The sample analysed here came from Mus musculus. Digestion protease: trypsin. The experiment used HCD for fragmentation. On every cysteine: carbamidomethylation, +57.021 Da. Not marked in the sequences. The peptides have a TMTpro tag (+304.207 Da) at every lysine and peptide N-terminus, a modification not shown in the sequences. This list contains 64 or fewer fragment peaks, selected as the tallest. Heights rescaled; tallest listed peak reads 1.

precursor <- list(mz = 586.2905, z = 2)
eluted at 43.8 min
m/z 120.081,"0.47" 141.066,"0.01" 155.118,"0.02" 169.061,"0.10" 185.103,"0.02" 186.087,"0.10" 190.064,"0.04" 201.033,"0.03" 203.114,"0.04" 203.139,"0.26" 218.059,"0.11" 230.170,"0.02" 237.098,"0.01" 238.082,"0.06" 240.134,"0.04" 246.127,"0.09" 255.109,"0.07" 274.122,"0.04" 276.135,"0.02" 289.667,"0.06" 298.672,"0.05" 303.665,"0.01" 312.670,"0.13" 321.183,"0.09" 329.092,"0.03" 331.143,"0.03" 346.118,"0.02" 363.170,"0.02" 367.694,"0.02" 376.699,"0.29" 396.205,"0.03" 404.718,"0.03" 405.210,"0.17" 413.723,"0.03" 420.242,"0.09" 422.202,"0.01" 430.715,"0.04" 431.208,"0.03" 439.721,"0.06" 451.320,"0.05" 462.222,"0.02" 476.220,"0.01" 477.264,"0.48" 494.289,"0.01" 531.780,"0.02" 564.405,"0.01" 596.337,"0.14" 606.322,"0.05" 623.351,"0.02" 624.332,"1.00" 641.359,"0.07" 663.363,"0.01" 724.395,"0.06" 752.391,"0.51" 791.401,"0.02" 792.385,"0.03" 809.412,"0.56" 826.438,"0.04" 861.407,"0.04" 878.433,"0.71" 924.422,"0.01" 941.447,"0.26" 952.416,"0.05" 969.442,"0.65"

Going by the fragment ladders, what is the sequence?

The precursor's neutral mass is 1170.566 Da, given m/z 586.2905 and charge 2+.

b series, N-terminal residue first, counted from a proton (1.007):
b1 420.242: +419.235 = D with the terminal +304.21
b2 477.264: +57.022 = G
b3 624.332: +147.068 = F
b4 752.391: +128.059 = Q
b5 809.412: +57.021 = G
b6 969.442: +160.030 = C(+57.02)
From the end of the b ladder to the whole peptide (MH+, less water): 184.12 = a gap (could be A + L/I, in either order)

These singly charged ions give only part of the sequence: DGFQGC[184.12].

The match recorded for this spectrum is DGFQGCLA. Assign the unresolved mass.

Gap 184.12 -> LA (184.121)
Total: 1170.566 Da calculated, 1170.566 Da from the precursor.

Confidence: 99%
Fragment matches:
ion	m/z
b3	624.332
b6	969.442
b5	809.412
b4	752.391
b2	477.264
imm F	120.081
y2	203.139
a6	941.447
a3	596.337
internal-GC	218.059
internal-QG	186.087
b1	420.242
internal-CL-CO	246.127
a4	724.395
b3-H2O	606.322
b6-NH3	952.416
internal-CL	274.122
internal-GC-CO	190.064
internal-GCL	331.143
b5-NH3	792.385
y3	363.170
b5-H2O	791.401
internal-QGC	346.118
internal-FQ	276.135